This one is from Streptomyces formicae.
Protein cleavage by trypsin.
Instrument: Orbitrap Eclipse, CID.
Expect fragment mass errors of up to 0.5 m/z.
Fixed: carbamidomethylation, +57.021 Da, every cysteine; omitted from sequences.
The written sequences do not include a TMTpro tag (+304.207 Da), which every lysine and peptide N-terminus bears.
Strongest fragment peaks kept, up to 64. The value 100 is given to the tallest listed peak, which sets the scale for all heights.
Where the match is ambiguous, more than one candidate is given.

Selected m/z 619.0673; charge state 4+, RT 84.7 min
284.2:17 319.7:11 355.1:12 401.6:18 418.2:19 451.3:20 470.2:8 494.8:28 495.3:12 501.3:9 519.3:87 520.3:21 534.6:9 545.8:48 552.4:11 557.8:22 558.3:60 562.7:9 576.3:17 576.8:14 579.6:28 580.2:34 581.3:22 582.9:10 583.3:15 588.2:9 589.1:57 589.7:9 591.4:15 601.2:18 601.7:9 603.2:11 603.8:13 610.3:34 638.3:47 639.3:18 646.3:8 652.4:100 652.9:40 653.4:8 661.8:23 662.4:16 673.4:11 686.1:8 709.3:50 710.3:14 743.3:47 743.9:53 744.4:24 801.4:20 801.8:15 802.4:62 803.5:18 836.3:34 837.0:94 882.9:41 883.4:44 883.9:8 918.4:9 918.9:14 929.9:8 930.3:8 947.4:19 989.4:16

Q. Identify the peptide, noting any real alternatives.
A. TLPGEWYVIHTYAGYENR
Confidence: confident, 99%

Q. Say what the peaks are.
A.
y3	418.2
b2-H2O	501.3
b2	519.3
b2 13C	520.3
y13 3+	558.3
y4	581.3
y5	638.3
y5 13C	639.3
y16-H2O 3+	646.3
y16 3+	652.4
y11 2+	661.8
b4	673.4
y6	709.3
y6 13C	710.3
y12 2+	743.3
b11 2+	801.4
b5	802.4
b5 13C	803.5
y13 2+	836.3
b12 2+	883.4
b13 2+	918.4
y15 2+	929.9